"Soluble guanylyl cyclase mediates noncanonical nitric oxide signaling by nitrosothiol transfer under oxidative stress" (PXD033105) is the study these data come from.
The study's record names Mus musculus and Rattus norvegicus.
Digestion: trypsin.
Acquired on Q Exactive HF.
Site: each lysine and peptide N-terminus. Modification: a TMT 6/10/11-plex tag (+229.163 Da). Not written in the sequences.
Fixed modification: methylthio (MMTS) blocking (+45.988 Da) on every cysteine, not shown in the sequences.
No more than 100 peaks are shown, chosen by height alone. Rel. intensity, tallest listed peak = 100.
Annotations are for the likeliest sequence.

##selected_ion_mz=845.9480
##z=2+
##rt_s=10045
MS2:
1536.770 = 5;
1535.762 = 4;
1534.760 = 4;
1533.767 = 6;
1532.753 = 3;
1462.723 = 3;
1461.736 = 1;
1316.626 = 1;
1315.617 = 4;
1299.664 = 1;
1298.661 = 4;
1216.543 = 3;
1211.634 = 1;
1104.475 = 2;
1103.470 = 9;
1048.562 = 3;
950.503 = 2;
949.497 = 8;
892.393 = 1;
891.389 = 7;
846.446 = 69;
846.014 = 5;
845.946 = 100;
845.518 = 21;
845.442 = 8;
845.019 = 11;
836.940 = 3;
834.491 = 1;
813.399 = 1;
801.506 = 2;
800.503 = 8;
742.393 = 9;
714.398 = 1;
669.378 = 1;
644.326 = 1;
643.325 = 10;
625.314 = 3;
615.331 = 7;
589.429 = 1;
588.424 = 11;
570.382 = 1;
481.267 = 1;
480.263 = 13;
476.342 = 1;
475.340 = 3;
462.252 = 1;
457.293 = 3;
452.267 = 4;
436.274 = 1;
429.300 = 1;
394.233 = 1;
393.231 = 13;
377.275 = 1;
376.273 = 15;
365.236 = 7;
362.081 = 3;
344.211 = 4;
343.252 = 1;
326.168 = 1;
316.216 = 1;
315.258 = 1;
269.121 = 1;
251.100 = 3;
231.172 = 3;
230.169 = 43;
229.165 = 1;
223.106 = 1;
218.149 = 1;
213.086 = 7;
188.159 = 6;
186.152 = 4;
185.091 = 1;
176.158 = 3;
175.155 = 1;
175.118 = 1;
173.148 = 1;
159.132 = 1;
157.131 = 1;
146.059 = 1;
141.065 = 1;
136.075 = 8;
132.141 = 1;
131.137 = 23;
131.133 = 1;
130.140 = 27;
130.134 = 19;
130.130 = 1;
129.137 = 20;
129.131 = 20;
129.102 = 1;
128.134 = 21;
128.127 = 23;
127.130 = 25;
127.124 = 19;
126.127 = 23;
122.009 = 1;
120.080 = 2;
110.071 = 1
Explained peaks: 845.946 (parent²⁺), 846.446 (parent²⁺ M+1), 230.169 (tag ion), 130.140 (reporter ion), 127.130 (reporter ion), 126.127 (reporter ion), 128.127 (reporter ion), 131.137 (reporter ion), 128.134 (reporter ion), 129.137 (reporter ion), 129.131 (reporter ion), 127.124 (reporter ion), 130.134 (reporter ion), 376.273 (y1), 480.263 (b2), 393.231 (b1), 588.424 (y3), 643.325 (b3), 742.393 (b4), 1103.470 (b7), 800.503 (y5), 136.075 (imm. Y), 949.497 (y6), 365.236 (a1), 213.086 (int(PD)), 615.331 (a3), 891.389 (b5), 452.267 (a2), 1315.617 (b9), 1298.661 (y9), 836.940 (parent-H2O²⁺), 475.340 (y2), 362.081 (int(CPD)), 251.100 (int(SY)), 1048.562 (y7), 1216.543 (b8), 231.172 (tag ion M+1), 625.314 (b3-H2O), 1104.475 (b7 M+1), 801.506 (y5 M+1), 950.503 (y6 M+1), 223.106 (int(SY-CO)), 377.275 (y1 M+1), 326.168 (int(PDL)), 462.252 (b2-H2O), 1316.626 (b9 M+1), 1299.664 (y9 M+1), 644.326 (b3 M+1), 481.267 (b2 M+1), 1211.634 (y8), 394.233 (b1 M+1), 892.393 (b5 M+1), 714.398 (a4), 589.429 (y3 M+1), 131.133 (reporter ion), 476.342 (y2 M+1), 130.130 (reporter ion), 132.141 (reporter ion M+1), 185.091 (int(PD-CO))
Possible identities:
#1 YSYVCPDLVK (almost certain, 99%)
Formula: C72[13C]8H125N13[15N]2O20S2
Calculated mass: 1689.8876 Da
Mass error: -3.6 ppm
Bond coverage: 8 of 9
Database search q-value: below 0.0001
Observed mass: 1689.881 Da
Order taken from the database: P6-D7